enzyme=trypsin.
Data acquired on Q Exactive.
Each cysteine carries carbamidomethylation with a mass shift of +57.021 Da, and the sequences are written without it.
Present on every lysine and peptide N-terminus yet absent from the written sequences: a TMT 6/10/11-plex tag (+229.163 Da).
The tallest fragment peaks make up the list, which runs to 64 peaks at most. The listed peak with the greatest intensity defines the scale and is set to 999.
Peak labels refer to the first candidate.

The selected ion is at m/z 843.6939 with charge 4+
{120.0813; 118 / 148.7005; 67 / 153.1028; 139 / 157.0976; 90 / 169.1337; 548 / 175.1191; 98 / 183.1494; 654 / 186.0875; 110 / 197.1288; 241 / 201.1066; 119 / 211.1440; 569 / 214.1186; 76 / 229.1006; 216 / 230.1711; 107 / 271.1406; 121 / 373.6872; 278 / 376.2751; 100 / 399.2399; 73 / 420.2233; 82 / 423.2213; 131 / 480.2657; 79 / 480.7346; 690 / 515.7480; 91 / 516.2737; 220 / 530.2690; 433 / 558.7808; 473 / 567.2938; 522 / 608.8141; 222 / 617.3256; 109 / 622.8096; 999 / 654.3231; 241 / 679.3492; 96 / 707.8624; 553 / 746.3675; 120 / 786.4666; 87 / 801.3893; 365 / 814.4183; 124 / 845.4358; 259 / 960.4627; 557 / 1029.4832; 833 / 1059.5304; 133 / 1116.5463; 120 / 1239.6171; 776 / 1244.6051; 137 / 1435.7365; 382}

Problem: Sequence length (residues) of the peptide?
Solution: 29 amino acid residues.

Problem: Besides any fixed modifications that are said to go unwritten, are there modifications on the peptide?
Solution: Negative.

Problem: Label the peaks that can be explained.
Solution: 175.1191 = y1 | 420.2233 = y4 | 567.2938 = y5 | 654.3231 = y6 | 801.3893 = y7 | 1029.4832 = y9 | 1239.6171 = y11 | 1435.7365 = y13 | 480.2657 = b2 | 617.3256 = b3 | 746.3675 = b4 | 373.6872 = b4^2 | 845.4358 = b5 | 423.2213 = b5^2 | 960.4627 = b6 | 480.7346 = b6^2 | 1059.5304 = b7 | 530.2690 = b7^2 | 1116.5463 = b8 | 558.7808 = b8^2 | 1244.6051 = b9 | 622.8096 = b9^2 | 679.3492 = b10^2 | 707.8624 = b11^2 | 814.4183 = b13^2 | 157.0976 = internal-VG | 169.1337 = internal-VP-CO | 183.1494 = internal-PI-CO | 186.0875 = internal-GQ | 197.1288 = internal-VP | 201.1066 = internal-PM-CO | 211.1440 = internal-PI | 214.1186 = internal-VN | 229.1006 = internal-PM | 271.1406 = internal-GVN | 120.0813 = immonium F | 230.1711 = intact tag

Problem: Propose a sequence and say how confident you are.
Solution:
1. YSHEVDVGQIGVNVPIPVPLPMFSFTGSR (confident)

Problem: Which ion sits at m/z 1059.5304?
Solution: Peak at m/z 1059.5304, assigned b7: the first 7 residues (YSHEVDV), charge 1+.